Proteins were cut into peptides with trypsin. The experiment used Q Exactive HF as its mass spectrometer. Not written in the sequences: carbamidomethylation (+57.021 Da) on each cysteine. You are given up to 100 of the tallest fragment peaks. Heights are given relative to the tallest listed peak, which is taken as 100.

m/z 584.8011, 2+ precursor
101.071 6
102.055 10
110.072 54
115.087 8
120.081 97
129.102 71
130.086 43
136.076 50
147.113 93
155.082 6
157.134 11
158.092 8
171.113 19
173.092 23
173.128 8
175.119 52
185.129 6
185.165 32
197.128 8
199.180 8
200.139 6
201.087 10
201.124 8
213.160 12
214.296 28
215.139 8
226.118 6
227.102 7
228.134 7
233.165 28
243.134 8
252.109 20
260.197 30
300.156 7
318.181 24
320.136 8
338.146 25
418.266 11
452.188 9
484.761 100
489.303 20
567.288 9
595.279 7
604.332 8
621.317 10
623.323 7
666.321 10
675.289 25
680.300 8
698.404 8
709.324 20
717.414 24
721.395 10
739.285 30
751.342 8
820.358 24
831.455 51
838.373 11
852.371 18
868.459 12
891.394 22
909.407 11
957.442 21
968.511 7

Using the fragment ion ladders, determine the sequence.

The precursor appears at m/z 584.8011 with charge 2+; its neutral mass is 1167.588 Da.

The y ladder begins at 19.018 (water plus a proton) and is read from the C-terminus:
y1 147.113: +128.095 = K
y2 260.197: +113.084 = L/I
y4 418.266: +158.069 = maybe A + S, or G + T; order not shown
y5 489.303: +71.037 = A
y6 604.332: +115.029 = D
y7 717.414: +113.082 = L/I
y8 831.455: +114.041 = N
y9 968.511: +137.056 = H
Final y -> MH+: 200.08 = maybe A + E; order not shown

b series, reading in from the N-terminus, initial value a proton (1.007):
b2 201.087: +200.080 = maybe A + E; order not shown
b3 338.146: +137.059 = H
b4 452.188: +114.042 = N
b6 680.300: +228.112 = maybe D + L/I, or E + V, or M + P; order not shown
b7 751.342: +71.042 = A
b8 838.373: +87.031 = S
b9 909.407: +71.034 = A
How far from the last b ion to MH+ minus water? 241.18 = maybe K + L/I; order not shown

Partial sequence: (200.080 Da)HNLDASALK. Any L could be I.

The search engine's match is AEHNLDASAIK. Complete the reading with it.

Gap 200.080 -> AE (200.080)
Calculated mass 1167.588 Da; observed 1167.588 Da.

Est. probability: 99%
Explained peaks: 102.055 (immonium E) | 110.072 (immonium H) | 129.102 (y1-H2O) | 130.086 (y1-NH3) | 147.113 (y1) | 157.134 (int(AI-CO)) | 173.092 (a2) | 185.129 (int(AI)) | 200.139 (int(NL-CO)) | 201.087 (b2) | 228.134 (int(NL)) | 252.109 (int(HN)) | 260.197 (y2) | 300.156 (int(LDA)) | 320.136 (b3-H2O) | 338.146 (b3) | 418.266 (y4) | 452.188 (b4) | 484.761 (y9(2+)) | 489.303 (y5) | 604.332 (y6) | 680.300 (b6) | 717.414 (y7) | 751.342 (b7) | 820.358 (b8-H2O) | 831.455 (y8) | 838.373 (b8) | 891.394 (b9-H2O) | 909.407 (b9) | 968.511 (y9)